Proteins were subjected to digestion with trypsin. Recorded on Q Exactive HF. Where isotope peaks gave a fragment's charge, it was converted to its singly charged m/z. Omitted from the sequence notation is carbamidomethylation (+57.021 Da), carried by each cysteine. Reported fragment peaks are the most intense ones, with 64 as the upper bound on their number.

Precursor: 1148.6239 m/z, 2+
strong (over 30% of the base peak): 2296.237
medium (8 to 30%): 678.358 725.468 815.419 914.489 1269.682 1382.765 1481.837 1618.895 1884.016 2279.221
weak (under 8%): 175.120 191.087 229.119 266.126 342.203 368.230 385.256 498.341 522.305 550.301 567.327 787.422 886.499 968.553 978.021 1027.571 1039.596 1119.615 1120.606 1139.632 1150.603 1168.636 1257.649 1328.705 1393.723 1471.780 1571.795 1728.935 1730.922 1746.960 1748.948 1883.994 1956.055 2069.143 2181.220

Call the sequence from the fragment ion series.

Precursor m/z 1148.6239, charge 2+, neutral mass 2295.233 Da.

y ions: C-terminus first, starting mass water plus a proton (19.018):
y1 175.120: +156.102 = R
y3 385.256: +210.136 = tentatively L/I + P, order unknown
y4 498.341: +113.085 = L/I
y ion 725.468: +227.127 = tentatively A + R, or L/I + N, or Q + V, order unknown
y ion 968.553: +243.085 = tentatively D + Q, or E + N, or G + W, order unknown
y ion 1039.596: +71.043 = A
y ion 1168.636: +129.040 = E
y ion 1269.682: +101.046 = T
y ion 1382.765: +113.083 = L/I
y ion 1481.837: +99.072 = V
y ion 1618.895: +137.058 = H
y ion 1746.960: +128.065 = Q
y ion 1884.016: +137.056 = H
y ion 2181.220: +297.204 = residues not identified by this step
Gap from the last y ion to MH+: 115.02 = D

In the b series, reading runs from the N-terminus and begins at a proton (1.007):
b2 229.119: +228.112 = tentatively D + L/I, or E + V, or M + P, order unknown
b3 342.203: +113.084 = L/I
b5 550.301: +208.098 = tentatively A + H, order unknown
b6 678.358: +128.057 = Q
b7 815.419: +137.061 = H
b8 914.489: +99.070 = V
b9 1027.571: +113.082 = L/I
b ion 1328.705: +301.134 = residues not identified by this step
b ion 1571.795: +243.090 = tentatively D + Q, or E + N, or G + W, order unknown

From b 229.119, y 2181.220 and the neutral mass: 113.09 = L/I
From b 342.203, y 1884.016 and the neutral mass: 71.03 = A

Result: DLLAHQHVLTEA[243.090 Da][227.127 Da]L[210.136 Da]R, incomplete where a mass is shown. Read L as L or I.

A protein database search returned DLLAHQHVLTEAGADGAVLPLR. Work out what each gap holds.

Gap 243.090 -> GAD (243.086)
Gap 227.127 -> GAV (227.127)
Gap 210.136 -> PL (210.137)
The whole peptide comes to 2295.234 Da, against 2295.233 measured.

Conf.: 0.99
Ion assignments:
mz,ion
175.120,y1
385.256,y3
498.341,y4
725.468,y7
968.553,y10
1039.596,y11
1168.636,y12
1269.682,y13
1382.765,y14
1481.837,y15
1618.895,y16
1746.960,y17
1884.016,y18
978.021,y19^2
2181.220,y21
229.119,b2
342.203,b3
550.301,b5
678.358,b6
815.419,b7
914.489,b8
1027.571,b9
1328.705,b12
1571.795,b15
368.230,y3-NH3
1728.935,y17-H2O
522.305,a5
787.422,a7
1139.632,precursor-H2O^2
2296.237,precursor
266.126,int(HQ)